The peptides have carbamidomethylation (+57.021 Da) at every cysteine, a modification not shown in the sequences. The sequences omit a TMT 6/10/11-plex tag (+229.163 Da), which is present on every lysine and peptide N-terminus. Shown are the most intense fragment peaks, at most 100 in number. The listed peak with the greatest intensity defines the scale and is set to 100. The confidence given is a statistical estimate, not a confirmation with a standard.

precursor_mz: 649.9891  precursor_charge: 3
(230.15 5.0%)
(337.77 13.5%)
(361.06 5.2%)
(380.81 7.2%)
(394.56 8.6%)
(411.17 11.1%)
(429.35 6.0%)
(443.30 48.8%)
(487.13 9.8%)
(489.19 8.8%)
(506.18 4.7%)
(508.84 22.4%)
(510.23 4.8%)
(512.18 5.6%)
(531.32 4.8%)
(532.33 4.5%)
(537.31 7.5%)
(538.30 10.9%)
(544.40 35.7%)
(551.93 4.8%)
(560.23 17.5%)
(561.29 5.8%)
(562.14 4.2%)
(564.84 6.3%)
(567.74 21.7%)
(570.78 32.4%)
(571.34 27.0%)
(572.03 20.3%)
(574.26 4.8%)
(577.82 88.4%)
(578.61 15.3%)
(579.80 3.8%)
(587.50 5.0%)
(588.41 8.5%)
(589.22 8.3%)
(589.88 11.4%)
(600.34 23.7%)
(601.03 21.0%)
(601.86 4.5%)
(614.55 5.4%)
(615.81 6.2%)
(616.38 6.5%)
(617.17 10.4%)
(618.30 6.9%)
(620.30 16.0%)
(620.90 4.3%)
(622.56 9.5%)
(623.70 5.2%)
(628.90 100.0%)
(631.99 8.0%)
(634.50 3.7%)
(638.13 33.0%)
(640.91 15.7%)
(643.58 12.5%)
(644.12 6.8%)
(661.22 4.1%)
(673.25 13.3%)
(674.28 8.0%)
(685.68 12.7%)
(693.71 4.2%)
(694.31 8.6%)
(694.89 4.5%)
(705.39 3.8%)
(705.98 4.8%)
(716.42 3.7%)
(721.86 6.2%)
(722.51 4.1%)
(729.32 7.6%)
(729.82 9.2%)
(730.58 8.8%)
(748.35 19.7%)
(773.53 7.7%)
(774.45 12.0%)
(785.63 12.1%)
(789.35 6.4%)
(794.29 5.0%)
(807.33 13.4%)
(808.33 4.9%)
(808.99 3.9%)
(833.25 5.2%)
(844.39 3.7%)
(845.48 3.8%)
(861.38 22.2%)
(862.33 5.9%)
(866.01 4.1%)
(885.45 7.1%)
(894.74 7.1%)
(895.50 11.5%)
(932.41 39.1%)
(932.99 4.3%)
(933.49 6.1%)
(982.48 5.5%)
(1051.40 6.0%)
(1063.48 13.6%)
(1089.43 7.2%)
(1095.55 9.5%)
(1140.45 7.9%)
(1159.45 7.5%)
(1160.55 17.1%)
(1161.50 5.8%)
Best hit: EM[Oxidation]LEHMASTLAQGER (almost certain, 99%)
Molecular formula: C77[13C]4H135N22[15N]O28S2
Calculated monoisotopic mass: 1946.9393 Da
Precursor mass error: +3.2 ppm
Intensity explained: 28%
Cleavages seen: 10 of 14
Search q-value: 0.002
Organism: Escherichia coli
Order taken from the database: E1-M2, L3-E4, G13-R15
Fragment assignments: 361.06 -> y3, 443.30 -> b5(2+), 489.19 -> y4, 506.18 -> b2, 508.84 -> b6(2+), 544.40 -> b7(2+), 560.23 -> y5, 561.29 -> y5 13C, 601.03 -> y11(2+), 638.13 -> b9(2+), 673.25 -> y6, 694.89 -> b10(2+), 748.35 -> b4, 774.45 -> y7, 861.38 -> y8, 862.33 -> y8 13C, 885.45 -> b5, 932.41 -> y9, 1063.48 -> y10

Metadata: The sample is from Escherichia coli. Sample conditions: strain: DH5-alpha; material: cell lysate digest; medium: LB broth. Digestion: trypsin. Note that the data were acquired on Orbitrap Fusion with CID fragmentation. Expect fragment mass errors of up to 0.5 m/z.